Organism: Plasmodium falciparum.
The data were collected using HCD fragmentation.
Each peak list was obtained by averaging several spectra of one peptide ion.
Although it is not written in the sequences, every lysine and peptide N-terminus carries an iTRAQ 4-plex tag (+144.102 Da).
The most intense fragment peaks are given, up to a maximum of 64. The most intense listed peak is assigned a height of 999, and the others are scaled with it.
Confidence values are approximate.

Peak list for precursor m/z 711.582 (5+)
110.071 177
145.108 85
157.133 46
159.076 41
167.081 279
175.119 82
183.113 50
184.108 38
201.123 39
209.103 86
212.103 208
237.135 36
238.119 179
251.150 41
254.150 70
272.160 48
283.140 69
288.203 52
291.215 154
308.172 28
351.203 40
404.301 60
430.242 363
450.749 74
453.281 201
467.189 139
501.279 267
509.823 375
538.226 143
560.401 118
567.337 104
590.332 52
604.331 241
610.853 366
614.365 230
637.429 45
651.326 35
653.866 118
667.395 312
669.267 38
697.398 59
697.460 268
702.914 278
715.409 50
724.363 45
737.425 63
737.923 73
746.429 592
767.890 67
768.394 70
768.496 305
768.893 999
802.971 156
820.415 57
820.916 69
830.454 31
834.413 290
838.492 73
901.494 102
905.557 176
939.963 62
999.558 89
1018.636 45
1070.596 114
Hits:
#1 VADALTNAVAHVDDMPNALSALSDLHAHKLR (0.99)
Elemental formula: C148[13C]6H253N45[15N]2O47S
Monoisotopic mass: 3552.8715 Da
Matched intensity: 83%
Annotated peaks:
- 110.071: immonium H
- 145.108: intact tag
- 159.076: int SA
- 175.119: y1
- 183.113: int LS-H2O
- 184.108: int PN-CO
- 201.123: int LS
- 209.103: int AH
- 212.103: int PN
- 237.135: int HV
- 251.150: int LH
- 254.150: int ALS-H2O
- 272.160: int ALS
- 283.140: int PNA
- 288.203: y2
- 308.172: int VAH
- 430.242: b3
- 453.281: y6++
- 467.189: int HVDD
- 501.279: b4
- 509.823: y7++
- 560.401: y3
- 567.337: y8++
- 604.331: b11++
- 610.853: y9++
- 614.365: b5
- 653.866: b12++
- 667.395: y10++
- 697.398: b6-H2O
- 697.460: y4
- 702.914: y11++
- 715.409: b6
- 737.425: y12-H2O++
- 737.923: y12-NH3++
- 746.429: y12++
- 768.496: y5
- 768.893: b14++
- 802.971: y13++
- 834.413: b15++
- 838.492: y14++
- 905.557: y6
- 939.963: b17++
- 999.558: b9
- 1018.636: y7
- 1070.596: b10